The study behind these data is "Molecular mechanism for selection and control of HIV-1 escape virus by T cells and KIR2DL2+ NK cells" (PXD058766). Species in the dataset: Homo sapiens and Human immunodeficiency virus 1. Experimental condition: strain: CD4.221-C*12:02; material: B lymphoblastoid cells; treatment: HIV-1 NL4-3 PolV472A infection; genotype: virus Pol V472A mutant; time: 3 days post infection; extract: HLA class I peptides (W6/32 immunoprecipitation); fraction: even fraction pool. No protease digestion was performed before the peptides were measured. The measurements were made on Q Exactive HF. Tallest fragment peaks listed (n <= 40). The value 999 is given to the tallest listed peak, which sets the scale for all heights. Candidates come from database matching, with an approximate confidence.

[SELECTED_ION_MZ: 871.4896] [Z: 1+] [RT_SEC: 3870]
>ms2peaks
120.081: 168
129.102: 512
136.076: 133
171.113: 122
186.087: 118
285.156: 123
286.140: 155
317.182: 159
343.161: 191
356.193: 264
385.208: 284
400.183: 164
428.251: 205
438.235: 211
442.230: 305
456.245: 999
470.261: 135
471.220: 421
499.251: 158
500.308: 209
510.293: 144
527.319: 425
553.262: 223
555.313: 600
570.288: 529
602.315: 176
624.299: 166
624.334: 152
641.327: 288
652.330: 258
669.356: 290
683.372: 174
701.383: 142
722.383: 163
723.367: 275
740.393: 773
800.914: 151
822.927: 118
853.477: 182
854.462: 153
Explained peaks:
317.182,y3+
602.315,y6+
701.383,y7+
171.113,b2+
385.208,b4+
442.230,b5+
555.313,b6+
669.356,b7+
740.393,b8+
470.261,y5-NH3+
683.372,y7-H2O+
652.330,b7-NH3+
722.383,b8-H2O+
723.367,b8-NH3+
527.319,a6+
853.477,precursor-H2O+
854.462,precursor-NH3+
186.087,int NA
285.156,int GIN
286.140,int AVD
343.161,int AVDG
356.193,int GINA
400.183,int DGIN
First choice: VAVDGINAL [99%]
Chemical formula: C38H66N10O13
Theoretical neutral mass: 870.4811 Da
Mass error: +1.4 ppm
Explained intensity: 54%
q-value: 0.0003
Source protein: Small ribosomal subunit protein mS29 (DAP3, P51398)
Protein positions: 260-268
Species: Homo sapiens
Neutral mass: 870.482 Da
Stretches of unproven order: V1-A2